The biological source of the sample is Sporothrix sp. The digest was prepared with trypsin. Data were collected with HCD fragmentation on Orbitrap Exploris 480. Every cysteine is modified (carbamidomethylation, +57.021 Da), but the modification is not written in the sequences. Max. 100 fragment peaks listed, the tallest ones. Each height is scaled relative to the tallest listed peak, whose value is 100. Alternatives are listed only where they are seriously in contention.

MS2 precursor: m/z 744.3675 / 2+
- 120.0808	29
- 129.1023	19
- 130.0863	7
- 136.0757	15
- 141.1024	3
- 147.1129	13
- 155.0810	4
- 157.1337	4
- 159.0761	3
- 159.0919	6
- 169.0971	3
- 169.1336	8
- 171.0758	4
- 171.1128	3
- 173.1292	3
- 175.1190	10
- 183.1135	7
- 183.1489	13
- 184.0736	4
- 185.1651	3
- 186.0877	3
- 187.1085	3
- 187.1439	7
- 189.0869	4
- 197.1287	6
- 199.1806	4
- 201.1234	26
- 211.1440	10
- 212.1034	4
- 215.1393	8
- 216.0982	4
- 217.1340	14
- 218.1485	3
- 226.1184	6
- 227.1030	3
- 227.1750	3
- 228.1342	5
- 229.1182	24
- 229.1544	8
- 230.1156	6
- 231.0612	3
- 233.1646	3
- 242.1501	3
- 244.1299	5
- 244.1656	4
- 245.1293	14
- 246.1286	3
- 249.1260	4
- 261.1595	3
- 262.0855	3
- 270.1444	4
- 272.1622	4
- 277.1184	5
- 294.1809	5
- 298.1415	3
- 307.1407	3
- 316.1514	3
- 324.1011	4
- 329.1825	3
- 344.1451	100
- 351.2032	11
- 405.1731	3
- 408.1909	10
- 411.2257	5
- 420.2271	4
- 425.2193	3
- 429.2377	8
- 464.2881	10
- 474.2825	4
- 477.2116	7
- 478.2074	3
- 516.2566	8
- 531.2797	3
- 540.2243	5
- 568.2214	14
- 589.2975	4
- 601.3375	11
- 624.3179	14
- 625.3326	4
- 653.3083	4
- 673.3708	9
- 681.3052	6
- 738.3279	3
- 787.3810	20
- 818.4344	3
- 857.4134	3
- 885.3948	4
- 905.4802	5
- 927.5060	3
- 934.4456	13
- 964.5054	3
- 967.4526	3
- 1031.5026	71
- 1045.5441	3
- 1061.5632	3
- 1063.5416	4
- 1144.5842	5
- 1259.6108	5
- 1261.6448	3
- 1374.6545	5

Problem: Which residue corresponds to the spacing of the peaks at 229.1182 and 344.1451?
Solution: The observed gap, 115.0269, agrees with the residue mass of aspartate (D), 115.0269.

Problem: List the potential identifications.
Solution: IDDLPFYCIGFK (very high, 99%)

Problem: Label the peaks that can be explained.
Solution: 120.08 imm. F; 129.10 y1-18; 130.09 y1-17; 136.08 imm. Y; 147.11 y1; 171.11 internal-IG; 183.15 internal-LP-28; 201.12 a2; 211.14 internal-LP; 217.13 internal-PF-28; 229.12 b2; 231.06 internal-DD; 245.13 internal-PF; 294.18 y2; 316.15 a3; 324.10 internal-YC; 344.15 b3; 351.20 y3; 408.19 internal-PFY; 464.29 y4; 516.26 y8^2+; 568.22 internal-PFYC; 624.32 y5; 681.31 internal-PFYCI; 738.33 internal-PFYCIG; 787.38 y6; 934.45 y7; 1031.50 y8; 1144.58 y9; 1259.61 y10